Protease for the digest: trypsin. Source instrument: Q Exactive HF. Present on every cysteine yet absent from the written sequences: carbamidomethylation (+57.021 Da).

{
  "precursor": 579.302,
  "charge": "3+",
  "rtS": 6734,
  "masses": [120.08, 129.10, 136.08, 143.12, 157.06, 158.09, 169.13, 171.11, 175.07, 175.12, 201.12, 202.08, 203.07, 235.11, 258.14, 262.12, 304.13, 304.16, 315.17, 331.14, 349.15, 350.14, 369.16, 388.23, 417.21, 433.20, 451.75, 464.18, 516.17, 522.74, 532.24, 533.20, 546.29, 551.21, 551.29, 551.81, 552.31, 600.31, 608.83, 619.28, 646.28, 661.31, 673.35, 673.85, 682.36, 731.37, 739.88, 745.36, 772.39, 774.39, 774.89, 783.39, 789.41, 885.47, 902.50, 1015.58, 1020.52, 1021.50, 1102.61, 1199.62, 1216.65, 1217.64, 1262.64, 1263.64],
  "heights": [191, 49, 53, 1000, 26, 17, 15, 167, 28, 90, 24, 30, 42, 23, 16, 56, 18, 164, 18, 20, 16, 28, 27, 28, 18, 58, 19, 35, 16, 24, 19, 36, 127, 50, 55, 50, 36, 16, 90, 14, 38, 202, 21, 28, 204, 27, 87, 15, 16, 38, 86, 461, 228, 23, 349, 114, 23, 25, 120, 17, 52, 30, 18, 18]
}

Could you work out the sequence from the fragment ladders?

For the precursor at m/z 579.302 in charge state 3+, the neutral mass is 1734.884 Da.

The y ladder begins at 19.018 (water plus a proton) and is read from the C-terminus:
y1 175.12: +156.10 = R
y2 304.16: +129.04 = E
y3 433.20: +129.04 = E
y4 546.29: +113.09 = L/I
y5 661.31: +115.02 = D
y6 789.41: +128.10 = K
y7 902.50: +113.09 = L/I
y8 1015.58: +113.08 = L/I
y9 1102.61: +87.03 = S
y10 1216.65: +114.04 = N
From the last y ion to the whole peptide (MH+): 519.24 = a stretch of undetermined residues

Reading from the N-terminal end, the b series starts at a proton (1.007):
b2 171.11: +170.10 = a gap that fits A + V, or G + L/I (order open)
b3 258.14: +87.03 = S

The complement of y 1216.65 lies 262.11 from b 258.14: a gap that fits D + F (order open)

That gives <170.10>S<262.11>NSLLKDLEER; these steps do not settle the rest. Any L could be I.

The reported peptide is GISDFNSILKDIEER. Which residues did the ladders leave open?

170.10 = GI (calculated 170.106)
262.11 = DF (calculated 262.095)
Peptide mass: 1734.879 Da (calculated).

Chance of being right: 0.99
Ion assignments: 120.08 immonium F, 143.12 a(2), 158.09 y(1)-NH3, 171.11 b(2), 175.07 int SD-CO, 175.12 y(1), 201.12 int IS, 202.08 int NS, 203.07 int SD, 258.14 b(3), 262.12 int FN, 304.16 y(2), 315.17 int NSI, 331.14 int FNS-H2O, 349.15 int FNS, 350.14 int SDF, 433.20 y(3), 451.75 y(7)(2+), 464.18 int SDFN, 546.29 y(4), 551.81 y(9)(2+), 600.31 y(10)-NH3(2+), 608.83 y(10)(2+), 661.31 y(5), 673.35 y(11)-H2O(2+), 673.85 y(11)-NH3(2+), 682.36 y(11)(2+), 731.37 y(12)-NH3(2+), 739.88 y(12)(2+), 772.39 y(6)-NH3, 774.39 y(13)-H2O(2+), 774.89 y(13)-NH3(2+), 783.39 y(13)(2+), 789.41 y(6), 885.47 y(7)-NH3, 902.50 y(7), 1015.58 y(8), 1102.61 y(9), 1199.62 y(10)-NH3, 1216.65 y(10)